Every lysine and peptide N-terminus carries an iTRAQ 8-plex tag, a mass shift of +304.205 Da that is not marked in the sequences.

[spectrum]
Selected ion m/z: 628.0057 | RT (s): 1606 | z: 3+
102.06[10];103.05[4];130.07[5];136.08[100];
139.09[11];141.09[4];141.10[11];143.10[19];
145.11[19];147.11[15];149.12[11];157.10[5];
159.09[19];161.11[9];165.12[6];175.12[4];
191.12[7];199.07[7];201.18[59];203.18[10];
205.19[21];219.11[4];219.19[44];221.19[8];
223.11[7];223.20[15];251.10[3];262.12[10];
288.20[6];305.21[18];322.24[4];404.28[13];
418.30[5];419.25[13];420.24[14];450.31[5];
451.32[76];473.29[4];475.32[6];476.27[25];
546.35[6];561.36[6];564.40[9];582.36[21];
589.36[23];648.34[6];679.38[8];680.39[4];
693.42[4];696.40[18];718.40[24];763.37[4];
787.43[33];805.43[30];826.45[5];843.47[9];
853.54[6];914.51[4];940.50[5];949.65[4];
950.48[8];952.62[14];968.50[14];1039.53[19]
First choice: NGLESYAFNMK
Conf.: very strong, 99%
Modified residues: only the fixed ones
Chemical formula: C70[13C]14H132N20[15N]2O24S
Monoisotopic mass: 1880.9916 Da
Precursor mass error: +2.0 ppm
Intensity explained: 52%
Cleavages seen: 10 of 10
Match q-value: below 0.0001
Measured neutral mass: 1880.995 Da
Marked peaks: 451.32 = y1, 582.36 = y2, 696.40 = y3, 843.47 = y4, 914.51 = y5, 419.25 = b1, 476.27 = b2, 589.36 = b3, 718.40 = b4, 805.43 = b5, 968.50 = b6, 1039.53 = b7, 679.38 = y3-NH3, 826.45 = y4-NH3, 787.43 = b5-H2O, 561.36 = a3, 940.50 = a6, 223.11 = int(SY-CO), 251.10 = int(SY), 262.12 = int(FN), 102.06 = Imm-E, 136.08 = Imm-Y, 305.21 = whole tag

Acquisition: Sample origin: Acanthochromis polyacanthus. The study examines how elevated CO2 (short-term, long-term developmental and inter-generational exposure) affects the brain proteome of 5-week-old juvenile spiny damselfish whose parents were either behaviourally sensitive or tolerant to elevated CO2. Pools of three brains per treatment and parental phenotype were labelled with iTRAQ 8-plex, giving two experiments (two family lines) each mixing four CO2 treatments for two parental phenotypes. Sample conditions: material: whole brain; time: juvenile, 5 weeks old; extract: protein, tryptic peptides, SCX fractionated; mixed channels: control and elevated CO2 (short-term, long-term, inter-generational) for sensitive and tolerant parental phenotypes. The peptides result from digestion with trypsin. Mass spectrometer: Q Exactive HF.